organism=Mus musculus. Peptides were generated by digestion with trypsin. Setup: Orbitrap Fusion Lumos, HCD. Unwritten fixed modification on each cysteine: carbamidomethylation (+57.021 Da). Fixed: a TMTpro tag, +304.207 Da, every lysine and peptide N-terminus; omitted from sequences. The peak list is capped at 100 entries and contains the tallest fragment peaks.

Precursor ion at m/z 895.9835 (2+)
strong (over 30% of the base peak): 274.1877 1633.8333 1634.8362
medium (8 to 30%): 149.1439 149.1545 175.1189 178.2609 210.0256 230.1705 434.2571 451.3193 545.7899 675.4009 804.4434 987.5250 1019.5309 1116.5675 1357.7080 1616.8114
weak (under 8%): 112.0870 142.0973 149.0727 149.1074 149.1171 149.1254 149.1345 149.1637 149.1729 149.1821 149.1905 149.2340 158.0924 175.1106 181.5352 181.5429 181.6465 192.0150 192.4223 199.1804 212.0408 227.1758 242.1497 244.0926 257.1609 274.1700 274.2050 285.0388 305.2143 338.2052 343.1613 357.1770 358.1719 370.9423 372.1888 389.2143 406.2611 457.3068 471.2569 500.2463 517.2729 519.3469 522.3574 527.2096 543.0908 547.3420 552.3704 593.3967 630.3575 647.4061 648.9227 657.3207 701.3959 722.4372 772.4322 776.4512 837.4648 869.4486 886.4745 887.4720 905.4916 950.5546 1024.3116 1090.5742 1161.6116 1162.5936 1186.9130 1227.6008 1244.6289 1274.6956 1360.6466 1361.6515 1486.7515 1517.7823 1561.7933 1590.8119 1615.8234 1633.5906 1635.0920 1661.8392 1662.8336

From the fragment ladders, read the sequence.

The precursor is at m/z 895.9835, its charge is 2+, and its neutral mass is 1789.952 Da.

For the y series, read from the C-terminus and start from water plus a proton (19.018):
y1 175.1189: +156.1011 = R
y2 274.1877: +99.0688 = V
y3 389.2143: +115.0266 = D
y4 517.2729: +128.0586 = Q
y5 630.3575: +113.0846 = L/I
y6 701.3959: +71.0384 = A
y7 772.4322: +71.0363 = A
y8 886.4745: +114.0423 = N
y9 987.5250: +101.0505 = T
y10 1116.5675: +129.0425 = E
y11 1244.6289: +128.0614 = Q
y12 1357.7080: +113.0791 = L/I
Remaining mass between the last y ion and MH+: 433.25 = E with the terminal +304.21

The b-ion series, read from the N-terminus, with a start of 1.007 (one proton):
b1 434.2571: +433.2498 = E with the terminal +304.21
b2 547.3420: +113.0849 = L/I
b3 675.4009: +128.0589 = Q
b4 804.4434: +129.0425 = E
b5 905.4916: +101.0482 = T
b6 1019.5309: +114.0393 = N
b7 1090.5742: +71.0433 = A
b8 1161.6116: +71.0374 = A
b9 1274.6956: +113.0840 = L/I
b11 1517.7823: +243.0867 = a gap that could be D + Q, or E + N, or G + W
Subtracting water and the last b ion from MH+: 255.17 = a gap that could be R + V

The matched peptide is ELQETNAALQDVR, calculated mass 1789.949 Da. Note that the steps do not separate L from I.

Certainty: confident, 99%
Fragment ions:
112.09	immonium R-NH3
158.09	y1-NH3
175.12	y1
242.15	LQ internal
244.09	QD internal
257.16	y2-NH3
274.19	y2
305.21	whole tag
343.16	QDV internal
357.18	LQD internal
358.17	TNAA internal
372.19	y3-NH3
389.21	y3
406.26	a1
434.26	b1
500.25	y4-NH3
517.27	y4
519.35	a2
547.34	b2
630.36	y5
647.41	a3
675.40	b3
701.40	y6
772.43	y7
776.45	a4
804.44	b4
869.45	y8-NH3
886.47	y8
887.47	precursor-NH3^2+
905.49	b5
987.53	y9
1019.53	b6
1090.57	b7
1116.57	y10
1161.61	b8
1227.60	y11-NH3
1244.63	y11
1274.70	b9
1357.71	y12
1517.78	b11